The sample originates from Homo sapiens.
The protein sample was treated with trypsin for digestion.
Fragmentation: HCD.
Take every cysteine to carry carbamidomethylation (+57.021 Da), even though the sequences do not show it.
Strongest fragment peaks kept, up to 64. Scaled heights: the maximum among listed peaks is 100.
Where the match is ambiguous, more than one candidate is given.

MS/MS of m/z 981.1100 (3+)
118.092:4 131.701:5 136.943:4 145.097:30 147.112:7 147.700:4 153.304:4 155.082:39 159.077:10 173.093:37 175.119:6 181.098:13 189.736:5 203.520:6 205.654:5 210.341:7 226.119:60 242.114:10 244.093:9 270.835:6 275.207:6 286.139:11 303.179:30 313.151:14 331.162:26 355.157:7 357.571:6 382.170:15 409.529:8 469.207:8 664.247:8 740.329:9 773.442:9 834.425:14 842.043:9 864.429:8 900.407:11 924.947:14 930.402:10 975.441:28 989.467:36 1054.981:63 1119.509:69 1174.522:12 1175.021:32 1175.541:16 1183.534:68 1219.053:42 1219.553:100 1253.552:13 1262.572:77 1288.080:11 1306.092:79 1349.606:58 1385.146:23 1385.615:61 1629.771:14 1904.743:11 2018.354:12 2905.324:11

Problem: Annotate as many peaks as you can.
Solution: y1 175.119, y2 303.179, y7 834.425, y15^2 924.947, y16^2 989.467, y17^2 1054.981, y18^2 1119.509, y19^2 1183.534, y20^2 1219.053, y21^2 1262.572, y22^2 1306.092, y23^2 1349.606, b2 173.093, b4 331.162, y19-H2O^2 1174.522, y19-NH3^2 1175.021, b2-H2O 155.082, b3-H2O 226.119, b4-H2O 313.151, a2 145.097, precursor-NH3^3 975.441, internal AS 159.077, y20^2 isotope 1219.553

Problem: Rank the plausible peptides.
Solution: ATASSSAQEMEQQLAERECPPHAEQR
Posterior probability: 0.99
Next best: none

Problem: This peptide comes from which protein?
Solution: COP9 signalosome complex subunit 7b (COPS7B, Q9H9Q2), residues 222 to 247.

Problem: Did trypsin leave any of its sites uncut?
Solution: Total missed: 1 (after R17).

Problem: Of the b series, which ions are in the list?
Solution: b2 and b4.